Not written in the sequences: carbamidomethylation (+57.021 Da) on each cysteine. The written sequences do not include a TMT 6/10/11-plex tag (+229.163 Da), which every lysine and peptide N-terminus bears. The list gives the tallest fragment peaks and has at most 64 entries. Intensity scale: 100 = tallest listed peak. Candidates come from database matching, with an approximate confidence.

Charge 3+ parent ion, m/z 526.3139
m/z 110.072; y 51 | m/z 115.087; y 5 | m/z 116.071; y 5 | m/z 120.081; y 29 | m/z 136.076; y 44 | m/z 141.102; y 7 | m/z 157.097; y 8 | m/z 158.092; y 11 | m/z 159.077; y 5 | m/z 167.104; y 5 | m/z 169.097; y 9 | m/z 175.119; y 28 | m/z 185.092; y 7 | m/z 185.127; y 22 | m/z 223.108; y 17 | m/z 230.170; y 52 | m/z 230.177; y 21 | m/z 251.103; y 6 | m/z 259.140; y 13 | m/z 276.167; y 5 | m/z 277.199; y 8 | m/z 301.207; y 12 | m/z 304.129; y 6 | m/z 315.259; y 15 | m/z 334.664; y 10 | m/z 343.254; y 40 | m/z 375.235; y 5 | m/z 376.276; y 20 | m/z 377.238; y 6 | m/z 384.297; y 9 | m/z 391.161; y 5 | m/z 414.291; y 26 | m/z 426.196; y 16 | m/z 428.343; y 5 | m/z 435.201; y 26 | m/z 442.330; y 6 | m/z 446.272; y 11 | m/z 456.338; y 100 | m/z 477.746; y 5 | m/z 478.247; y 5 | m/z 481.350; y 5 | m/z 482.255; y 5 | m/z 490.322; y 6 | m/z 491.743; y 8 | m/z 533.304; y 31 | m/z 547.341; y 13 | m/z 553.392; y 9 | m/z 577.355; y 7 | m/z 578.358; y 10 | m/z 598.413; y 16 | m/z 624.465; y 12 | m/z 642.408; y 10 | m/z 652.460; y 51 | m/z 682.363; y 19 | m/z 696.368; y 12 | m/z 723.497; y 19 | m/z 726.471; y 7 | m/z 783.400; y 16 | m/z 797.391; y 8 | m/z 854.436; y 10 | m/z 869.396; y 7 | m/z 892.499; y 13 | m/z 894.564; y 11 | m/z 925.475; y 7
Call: ILPVAASYSAVTR
Match confidence: secure, 99%
Alternative assignments: none
Mods: only the fixed ones | Chemical formula: C69[13C]4H122N17[15N]O20 | Monoisotopic mass: 1575.9187 Da | Cleavages seen: 12 of 12 | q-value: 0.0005 | Protein match: Gamma-tubulin complex component 2 (TUBGCP2, Q9BSJ2) | Protein positions: 263-275 | Order not shown by the fragments: none
Peak annotations: 136.076 (immonium Y), 158.092 (y1-17), 159.077 (int. AS), 175.119 (y1), 223.108 (int. SY-28), 230.170 (cleaved tag), 251.103 (int. SY), 259.140 (y2-17), 276.167 (y2), 315.259 (a1), 343.254 (b1), 375.235 (y3), 428.343 (a2), 446.272 (y4), 456.338 (b2), 533.304 (y5), 553.392 (b3), 624.465 (a4), 652.460 (b4), 696.368 (y6), 723.497 (b5), 783.400 (y7), 854.436 (y8), 925.475 (y9)

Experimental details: In terms of species, the sample is from Homo sapiens. Sample details: run type: fraction series; material: cells; fraction: 7. Digestion: trypsin. Instrument: Q Exactive HF; fragmentation: HCD.